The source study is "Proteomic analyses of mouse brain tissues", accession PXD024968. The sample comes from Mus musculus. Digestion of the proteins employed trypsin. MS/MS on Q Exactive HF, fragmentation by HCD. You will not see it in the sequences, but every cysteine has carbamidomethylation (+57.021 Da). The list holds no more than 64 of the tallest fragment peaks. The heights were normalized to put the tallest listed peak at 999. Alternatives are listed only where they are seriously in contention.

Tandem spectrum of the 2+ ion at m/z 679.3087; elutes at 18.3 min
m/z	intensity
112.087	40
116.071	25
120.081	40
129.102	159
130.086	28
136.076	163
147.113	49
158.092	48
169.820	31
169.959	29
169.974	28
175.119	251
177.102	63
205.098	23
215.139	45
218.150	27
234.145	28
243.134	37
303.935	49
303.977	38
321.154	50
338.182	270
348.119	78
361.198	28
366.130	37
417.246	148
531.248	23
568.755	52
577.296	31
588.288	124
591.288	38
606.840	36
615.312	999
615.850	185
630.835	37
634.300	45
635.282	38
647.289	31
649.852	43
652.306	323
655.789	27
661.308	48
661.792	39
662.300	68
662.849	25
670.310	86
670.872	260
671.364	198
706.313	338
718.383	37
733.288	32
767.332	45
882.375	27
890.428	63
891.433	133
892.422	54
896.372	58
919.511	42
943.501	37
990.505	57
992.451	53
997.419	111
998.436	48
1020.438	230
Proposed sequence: GFRTEDQGEYR (confidence 0.99)
Modified residues: none
Elemental formula: C57H84N18O21
Precursor mass error: -2.2 ppm
Explained intensity: 39%
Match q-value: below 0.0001
From protein: Obscurin (Obscn, A2AAJ9)
Species: Mus musculus
Measured neutral mass: 1356.603 Da
Order taken from the database: G1-F2, Q7-E9
Peak assignments: 175.119 = y1, 338.182 = y2, 652.306 = y5, 767.332 = y6, 896.372 = y7, 997.419 = y8, 205.098 = b2, 361.198 = b3, 591.288 = b5, 706.313 = b6, 1020.438 = b9, 158.092 = y1-NH3, 321.154 = y2-NH3, 634.300 = y5-H2O, 635.282 = y5-NH3, 568.755 = y9-NH3++, 177.102 = a2, 670.310 = precursor-H2O++, 112.087 = imm. R-NH3, 120.081 = imm. F, 136.076 = imm. Y